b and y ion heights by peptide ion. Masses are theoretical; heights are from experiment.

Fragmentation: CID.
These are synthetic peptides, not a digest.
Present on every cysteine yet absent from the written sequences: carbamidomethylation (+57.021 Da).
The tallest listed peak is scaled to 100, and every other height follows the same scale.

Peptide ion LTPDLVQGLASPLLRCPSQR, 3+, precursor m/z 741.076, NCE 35
(791.928,100) = y14^2
(727.898,75) = y13^2
(841.462,66) = y15^2
(607.327,31) = y10^2
(642.846,25) = y11^2
(955.517,24) = y17^2
(898.004,23) = y16^2
(563.811,19) = y9^2
(937.535,13) = b9
(639.371,13) = b6
(699.388,13) = y12^2
(767.430,10) = b7
(1008.572,9) = b10
(540.303,7) = b5
(1054.568,6) = y19^2
(1095.604,6) = b11
(647.293,6) = y5
(215.139,6) = b2
(824.451,5) = b8
(402.201,3) = y6^2
(803.394,3) = y6
(916.478,2) = y7
(916.509,2) = b17^2
(324.150,2) = y5^2
(867.982,2) = b16^2
(427.219,2) = b4
(960.025,2) = b18^2
(244.135,2) = y4^2
(515.285,2) = y8^2
(487.262,1) = y4
(787.967,1) = b15^2
(312.192,1) = b3
(390.210,1) = y3
(303.178,1) = y2
(1126.615,1) = y9
(1192.657,1) = b12
(1305.741,1) = b13
(1582.848,1) = y14
(1397.768,1) = y12
(1213.647,1) = y10
(1418.825,1) = b14

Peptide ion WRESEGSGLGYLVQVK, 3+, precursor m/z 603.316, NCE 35
(806.477,100) = y7
(501.736,76) = b9^2
(668.320,73) = b12^2
(668.859,73) = y13^2
(473.308,65) = y4
(586.392,58) = y5
(472.230,40) = b3
(717.854,39) = b13^2
(831.418,39) = b15^2
(749.456,35) = y6
(530.246,25) = b10^2
(374.240,20) = y3
(781.884,17) = b14^2
(375.231,16) = y6^2
(832.358,16) = b7
(560.822,13) = y11^2
(488.795,12) = y9^2
(889.380,11) = b8
(460.284,10) = y8^2
(559.262,10) = b4
(532.311,9) = y10^2
(1002.464,8) = b9
(611.778,8) = b11^2
(1059.485,7) = b10
(445.194,6) = b8^2
(403.742,6) = y7^2
(811.431,6) = y15^2
(246.181,5) = y2
(919.561,5) = y8
(343.188,4) = b2
(745.326,4) = b6
(373.167,3) = b6^2
(416.683,3) = b7^2
(688.305,3) = b5
(733.380,3) = y14^2
(625.343,2) = y12^2
(976.583,2) = y9
(1222.549,2) = b11
(280.135,2) = b4^2
(293.700,1) = y5^2
(1120.636,1) = y11
(237.158,1) = y4^2
(1063.615,1) = y10
(1434.701,1) = b13

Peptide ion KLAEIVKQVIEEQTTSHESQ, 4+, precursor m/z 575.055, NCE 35
(561.866,100) = b10^2
(688.290,31) = y6
(688.704,31) = b18^3
(789.337,29) = y7
(626.387,14) = b11^2
(754.938,13) = b13^2
(645.690,12) = b17^3
(505.324,12) = b9^2
(460.941,11) = b12^3
(690.909,11) = b12^2
(503.628,9) = b13^3
(587.242,8) = y5
(555.350,8) = b5
(654.419,7) = b6
(500.210,6) = y4
(459.202,6) = y8^2
(395.172,5) = y7^2
(523.723,5) = y9^2
(344.648,5) = y6^2
(805.462,4) = b14^2
(442.266,4) = b4
(588.244,4) = y10^2
(723.706,3) = y19^3
(234.108,3) = y2
(374.913,2) = b10^3
(417.927,2) = b11^3
(782.513,2) = b7
(694.320,1) = y12^2
(363.151,1) = y3
(662.332,1) = y17^3
(917.396,1) = y8
(899.501,1) = b16^2
(600.003,1) = b16^3
(968.031,1) = b17^2
(644.786,1) = y11^2
(1032.552,1) = b18^2
(313.223,1) = b3
(581.623,1) = y15^3
(1028.513,1) = y18^2
(242.186,1) = b2
(758.350,1) = y13^2
(337.218,1) = b9^3
(992.995,1) = y17^2
(822.397,1) = y14^2
(1046.438,1) = y9
(1122.724,1) = b10
(910.572,1) = b8
(294.125,1) = y5^2
(304.196,1) = b8^3
(1009.640,1) = b9
(570.993,1) = b15^3
(278.179,1) = b5^2
(928.473,1) = y16^2
(250.609,1) = y4^2
(1175.481,1) = y10

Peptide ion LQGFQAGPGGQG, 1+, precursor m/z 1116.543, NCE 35
(1041.511,100) = b11
(472.215,67) = y6
(543.252,55) = y7
(875.401,44) = y10
(415.194,36) = y5
(702.357,27) = b7
(671.311,27) = y8
(913.453,27) = b10
(645.336,21) = b6
(574.298,13) = b5
(856.431,13) = b9
(818.379,9) = y9
(1003.459,4) = y11
(446.240,2) = b4
(799.410,1) = b8
(318.141,1) = y4

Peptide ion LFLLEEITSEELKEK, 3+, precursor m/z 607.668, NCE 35
(780.922,100) = y13^2
(724.380,20) = y12^2
(854.456,11) = y14^2
(667.838,9) = y11^2
(261.160,8) = b2
(374.244,3) = b3
(487.328,1) = b4
(482.253,1) = y8^2
(431.729,1) = y7^2
(538.795,1) = y9^2
(862.452,1) = y7
(963.499,1) = y8
(517.334,1) = y4
(858.497,1) = b7
(837.945,1) = b14^2
(775.420,1) = y6
(1304.662,1) = b11
(646.377,1) = y5
(276.155,1) = y2
(1205.626,1) = y10
(959.545,1) = b8
(404.250,1) = y3
(1076.583,1) = y9
(745.413,1) = b6
(616.370,1) = b5
(259.171,1) = y4^2
(1046.577,1) = b9
(1417.746,1) = b12
(773.424,1) = b13^2
(1334.669,1) = y11